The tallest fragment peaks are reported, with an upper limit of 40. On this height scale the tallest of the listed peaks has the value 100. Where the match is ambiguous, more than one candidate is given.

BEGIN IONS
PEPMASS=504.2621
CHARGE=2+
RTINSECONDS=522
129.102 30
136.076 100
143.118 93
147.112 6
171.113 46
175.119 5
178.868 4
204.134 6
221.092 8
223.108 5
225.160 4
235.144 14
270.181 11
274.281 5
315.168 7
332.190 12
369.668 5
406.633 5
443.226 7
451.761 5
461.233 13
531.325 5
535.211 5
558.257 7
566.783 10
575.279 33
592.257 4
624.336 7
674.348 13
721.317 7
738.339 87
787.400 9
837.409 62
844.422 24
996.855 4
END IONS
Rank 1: GIVYNEQGK (high)
Mods: none
Elemental formula: C44H70N12O15
Precursor error: +1.3 ppm
Matched intensity: 80%
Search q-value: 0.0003
Protein: Glycerol kinase (glpK, A0A4P9CCW8)
Residues: 17-25
Observed mass: 1006.510 Da
Assigned peaks: 129.102 = y1-H2O+; 136.076 = imm. Y; 143.118 = a2+; 147.112 = y1+; 171.113 = b2+; 204.134 = y2+; 270.181 = b3+; 315.168 = y3-NH3+; 332.190 = y3+; 369.668 = y6++; 443.226 = y4-H2O+; 461.233 = y4+; 535.211 = int. YNEQ; 558.257 = y5-NH3+; 575.279 = y5+; 721.317 = y6-NH3+; 738.339 = y6+; 837.409 = y7+

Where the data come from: The analysed material came from Eubacterium maltosivorans. Eubacterium maltosivorans, a human gut bacterium, was grown on different quaternary amines (carnitine, choline, betaine) and a further condition to identify proteins such as trimethylamine methyltransferases and bacterial microcompartment proteins involved in their degradation. Each condition was done in two biological replicates and analysed by shotgun proteomics. Sample details: material: cells; medium: basal medium with 2.5 g/L peptone and 2.5 g/L yeast extract; treatment: carnitine; dose: 20 mM; time: late exponential phase. Digested with trypsin. The instrument was Orbitrap Exploris 480, and the fragmentation method was HCD.